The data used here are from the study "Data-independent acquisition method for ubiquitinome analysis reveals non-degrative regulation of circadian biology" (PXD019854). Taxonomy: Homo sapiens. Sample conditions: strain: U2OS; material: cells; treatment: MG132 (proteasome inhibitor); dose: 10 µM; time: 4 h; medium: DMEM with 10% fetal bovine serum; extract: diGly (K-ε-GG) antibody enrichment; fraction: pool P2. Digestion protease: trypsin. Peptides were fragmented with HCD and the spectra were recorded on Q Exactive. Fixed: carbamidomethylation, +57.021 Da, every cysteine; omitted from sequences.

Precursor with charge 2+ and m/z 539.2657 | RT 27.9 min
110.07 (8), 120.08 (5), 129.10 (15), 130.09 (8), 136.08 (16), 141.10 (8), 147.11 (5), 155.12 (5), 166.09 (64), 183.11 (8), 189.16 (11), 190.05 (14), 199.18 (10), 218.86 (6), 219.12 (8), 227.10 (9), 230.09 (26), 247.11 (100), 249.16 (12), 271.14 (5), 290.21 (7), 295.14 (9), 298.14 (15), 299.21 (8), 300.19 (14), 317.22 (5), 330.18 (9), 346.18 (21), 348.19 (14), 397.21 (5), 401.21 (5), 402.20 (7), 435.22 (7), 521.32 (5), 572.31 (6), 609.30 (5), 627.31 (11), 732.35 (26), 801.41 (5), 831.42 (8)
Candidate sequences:
  VM[+15.9949]VPEASK[+114.0429]S - near certain, 99%
PTMs: oxidation on M2 and a diglycine remnant of ubiquitin on K8
Calculated mass: 1076.5172 Da
Bonds covered: 4 of 8
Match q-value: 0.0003
Protein's organism: Homo sapiens
Measured neutral mass: 1076.517 Da
Explained peaks: 183.11 is b2-CH4SO, 219.12 is a2, 247.11 is b2, 298.14 is int. PEA, 330.18 is y2-H2O, 346.18 is b3, 348.19 is y2, 397.21 is int. VPEA, 401.21 is int. ASK[+114.0429], 435.22 is y3, 627.31 is int. PEASK[+114.0429], 732.35 is y6, 831.42 is y7